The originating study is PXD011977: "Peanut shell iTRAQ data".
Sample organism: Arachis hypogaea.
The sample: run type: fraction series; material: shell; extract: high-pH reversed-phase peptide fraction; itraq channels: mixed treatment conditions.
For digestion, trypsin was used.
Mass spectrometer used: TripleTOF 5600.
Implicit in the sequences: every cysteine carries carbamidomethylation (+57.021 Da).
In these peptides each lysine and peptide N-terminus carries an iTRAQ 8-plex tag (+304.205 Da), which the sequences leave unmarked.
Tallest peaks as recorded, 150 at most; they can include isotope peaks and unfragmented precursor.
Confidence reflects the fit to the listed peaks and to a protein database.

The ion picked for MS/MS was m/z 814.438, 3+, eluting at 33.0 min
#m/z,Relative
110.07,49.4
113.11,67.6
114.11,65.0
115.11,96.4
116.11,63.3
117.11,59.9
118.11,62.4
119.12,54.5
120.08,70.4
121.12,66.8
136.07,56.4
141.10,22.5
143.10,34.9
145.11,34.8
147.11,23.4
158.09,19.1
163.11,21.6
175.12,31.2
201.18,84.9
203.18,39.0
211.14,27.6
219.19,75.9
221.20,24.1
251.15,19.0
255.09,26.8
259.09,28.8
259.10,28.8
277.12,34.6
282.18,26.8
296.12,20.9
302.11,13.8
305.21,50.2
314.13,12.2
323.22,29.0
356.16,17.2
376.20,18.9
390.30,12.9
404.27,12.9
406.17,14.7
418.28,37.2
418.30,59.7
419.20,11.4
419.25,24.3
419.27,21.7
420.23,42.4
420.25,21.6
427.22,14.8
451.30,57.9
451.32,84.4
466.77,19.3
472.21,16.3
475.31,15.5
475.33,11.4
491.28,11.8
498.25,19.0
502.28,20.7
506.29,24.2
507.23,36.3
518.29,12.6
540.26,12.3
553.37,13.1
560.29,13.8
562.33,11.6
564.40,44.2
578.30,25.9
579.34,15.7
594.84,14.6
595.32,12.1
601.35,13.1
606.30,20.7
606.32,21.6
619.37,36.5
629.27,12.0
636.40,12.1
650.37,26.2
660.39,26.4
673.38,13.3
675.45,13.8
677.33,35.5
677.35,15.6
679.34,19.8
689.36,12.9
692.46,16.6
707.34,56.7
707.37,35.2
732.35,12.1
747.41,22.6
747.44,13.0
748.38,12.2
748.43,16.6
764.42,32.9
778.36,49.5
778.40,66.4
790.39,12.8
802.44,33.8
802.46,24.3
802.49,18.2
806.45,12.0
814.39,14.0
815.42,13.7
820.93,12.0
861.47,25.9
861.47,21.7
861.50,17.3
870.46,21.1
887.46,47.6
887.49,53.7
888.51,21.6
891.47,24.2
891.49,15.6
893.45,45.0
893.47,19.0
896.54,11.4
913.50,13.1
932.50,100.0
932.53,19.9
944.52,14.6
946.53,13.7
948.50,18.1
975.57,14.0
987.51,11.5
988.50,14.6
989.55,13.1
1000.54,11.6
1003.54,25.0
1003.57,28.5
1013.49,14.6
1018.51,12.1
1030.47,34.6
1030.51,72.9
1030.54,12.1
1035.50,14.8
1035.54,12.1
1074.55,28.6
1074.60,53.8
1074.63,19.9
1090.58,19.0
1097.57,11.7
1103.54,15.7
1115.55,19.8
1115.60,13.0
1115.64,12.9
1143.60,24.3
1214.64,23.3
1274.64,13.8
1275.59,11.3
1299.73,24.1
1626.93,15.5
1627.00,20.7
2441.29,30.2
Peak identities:
932.50 → b6+
115.11 → reporter
451.32 → y1+
113.11 → reporter
121.12 → reporter
114.11 → reporter
116.11 → reporter
118.11 → reporter
117.11 → reporter
119.12 → reporter
1074.60 → b8+
305.21 → whole tag
564.40 → y2+
619.37 → b3+
1003.54 → b7+
419.25 → b1+
506.29 → b2+
861.47 → b5+
692.46 → y3+
601.35 → b3-H2O+
747.44 → b4+
Best match: NSLQNAAAFEEAAQQLK
Posterior probability: 0.90
Formula: C92[13C]14H173N29[15N]2O34; Calculated monoisotopic mass: 2440.3172 Da; Explained intensity: 25%; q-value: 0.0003; Order not shown by the fragments: F9-Q14